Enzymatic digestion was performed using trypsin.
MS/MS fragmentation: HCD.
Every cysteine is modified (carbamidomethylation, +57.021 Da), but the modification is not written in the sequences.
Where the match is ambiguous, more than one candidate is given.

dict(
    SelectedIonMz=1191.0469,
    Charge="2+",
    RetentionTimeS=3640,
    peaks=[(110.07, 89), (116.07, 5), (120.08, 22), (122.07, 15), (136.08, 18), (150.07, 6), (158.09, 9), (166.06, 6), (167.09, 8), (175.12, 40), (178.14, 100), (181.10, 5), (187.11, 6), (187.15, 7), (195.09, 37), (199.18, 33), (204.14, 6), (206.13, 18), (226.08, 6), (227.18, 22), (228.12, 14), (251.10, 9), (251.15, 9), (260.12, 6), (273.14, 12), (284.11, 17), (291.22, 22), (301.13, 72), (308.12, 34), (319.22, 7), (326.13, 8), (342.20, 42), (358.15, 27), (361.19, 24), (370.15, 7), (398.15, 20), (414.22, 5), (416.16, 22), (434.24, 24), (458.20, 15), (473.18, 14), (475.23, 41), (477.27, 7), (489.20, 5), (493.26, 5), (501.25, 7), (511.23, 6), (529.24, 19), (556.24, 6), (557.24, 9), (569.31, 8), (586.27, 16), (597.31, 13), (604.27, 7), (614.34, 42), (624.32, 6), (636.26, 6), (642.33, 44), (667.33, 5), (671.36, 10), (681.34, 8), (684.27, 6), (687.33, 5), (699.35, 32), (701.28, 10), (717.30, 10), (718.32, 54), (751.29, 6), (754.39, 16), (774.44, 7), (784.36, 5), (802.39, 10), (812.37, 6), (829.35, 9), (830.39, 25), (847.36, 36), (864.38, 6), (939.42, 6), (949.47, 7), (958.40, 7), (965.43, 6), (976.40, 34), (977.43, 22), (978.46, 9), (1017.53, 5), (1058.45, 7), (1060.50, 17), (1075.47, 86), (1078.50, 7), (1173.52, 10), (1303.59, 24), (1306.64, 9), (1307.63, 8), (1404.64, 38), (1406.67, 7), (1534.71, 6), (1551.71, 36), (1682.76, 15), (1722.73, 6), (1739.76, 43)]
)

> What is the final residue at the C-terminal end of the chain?
R = arginine.

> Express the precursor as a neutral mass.
The value is 2380.079 Da, the product of (m/z − 1.00728) and 2.

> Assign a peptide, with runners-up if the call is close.
LLDYHGMFTLDVEENENGER
Chance of being right: 99%

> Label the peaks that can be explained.
110.07 = imm H, 120.08 = imm F, 136.08 = imm Y, 158.09 = y1-NH3, 167.09 = internal HG-CO, 175.12 = y1, 195.09 = internal HG, 199.18 = a2, 227.18 = b2, 273.14 = internal YH-CO, 301.13 = internal YH, 342.20 = b3, 358.15 = internal YHG, 361.19 = y3, 416.16 = internal DYH, 458.20 = y4-NH3, 473.18 = internal DYHG, 475.23 = y4, 489.20 = internal YHGM, 529.24 = internal LDYH, 586.27 = y5-H2O, 604.27 = y5, 614.34 = a5, 624.32 = b5-H2O, 642.33 = b5, 671.36 = a6, 681.34 = b6-H2O, 699.35 = b6, 718.32 = y6, 812.37 = b7-H2O, 829.35 = y7-H2O, 830.39 = b7, 847.36 = y7, 958.40 = y8-H2O, 976.40 = y8, 1058.45 = y9-NH3, 1060.50 = b9-H2O, 1075.47 = y9, 1078.50 = b9, 1303.59 = y11, 1404.64 = y12, 1551.71 = y13, 1682.76 = y14, 1722.73 = y15-NH3, 1739.76 = y15

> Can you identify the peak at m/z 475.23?
m/z 475.23 represents y4, namely the last 4 residues (NGER), charge 1+.

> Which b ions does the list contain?
b2, b3, b5, b6, b7 and b9.

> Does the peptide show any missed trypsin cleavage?
No missed cleavages.